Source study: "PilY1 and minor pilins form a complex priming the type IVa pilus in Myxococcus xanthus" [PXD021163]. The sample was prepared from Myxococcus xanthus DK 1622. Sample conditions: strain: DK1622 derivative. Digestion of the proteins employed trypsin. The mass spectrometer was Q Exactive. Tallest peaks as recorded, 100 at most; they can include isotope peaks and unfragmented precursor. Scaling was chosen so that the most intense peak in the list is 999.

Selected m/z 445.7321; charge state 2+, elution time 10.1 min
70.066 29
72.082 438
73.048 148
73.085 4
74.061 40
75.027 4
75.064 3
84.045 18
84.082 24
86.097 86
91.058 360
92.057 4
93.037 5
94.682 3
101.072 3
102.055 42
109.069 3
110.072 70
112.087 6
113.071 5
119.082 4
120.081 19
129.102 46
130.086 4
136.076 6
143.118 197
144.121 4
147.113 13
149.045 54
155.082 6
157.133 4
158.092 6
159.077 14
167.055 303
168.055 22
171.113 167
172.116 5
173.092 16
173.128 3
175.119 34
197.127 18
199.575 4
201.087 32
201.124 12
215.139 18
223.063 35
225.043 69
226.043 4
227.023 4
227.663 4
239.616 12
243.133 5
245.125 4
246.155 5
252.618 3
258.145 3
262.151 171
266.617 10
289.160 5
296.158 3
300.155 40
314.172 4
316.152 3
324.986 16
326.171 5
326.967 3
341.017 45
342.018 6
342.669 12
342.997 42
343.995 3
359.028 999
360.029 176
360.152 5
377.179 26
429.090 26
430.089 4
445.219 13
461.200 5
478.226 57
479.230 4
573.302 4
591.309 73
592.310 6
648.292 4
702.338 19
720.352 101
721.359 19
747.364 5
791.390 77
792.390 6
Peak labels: {"72.082": "V immonium", "73.085": "V immonium M+1", "74.061": "T immonium", "75.064": "T immonium M+1", "84.045": "E-H2O immonium", "86.097": "L/I immonium", "102.055": "E immonium", "112.087": "R-NH3 immonium", "143.118": "a2", "144.121": "a2 M+1", "158.092": "y1-NH3", "171.113": "b2", "172.116": "b2 M+1", "175.119": "y1", "239.616": "y4^2", "245.125": "y2-NH3", "262.151": "y2", "296.158": "y5^2", "300.155": "b3", "314.172": "int AEL", "360.152": "y3-NH3", "377.179": "y3", "461.200": "y4-NH3", "478.226": "y4", "479.230": "y4 M+1", "573.302": "y5-H2O", "591.309": "y5", "592.310": "y5 M+1", "702.338": "y6-H2O", "720.352": "y6", "721.359": "y6 M+1", "791.390": "y7", "792.390": "y7 M+1"}
Sequence: VAELTDSR (0.99)
Mods: none
Calculated monoisotopic mass: 889.4505 Da
Mass error: -1.0 ppm
Share of listed intensity explained: 38%
Protein's organism: Myxococcus xanthus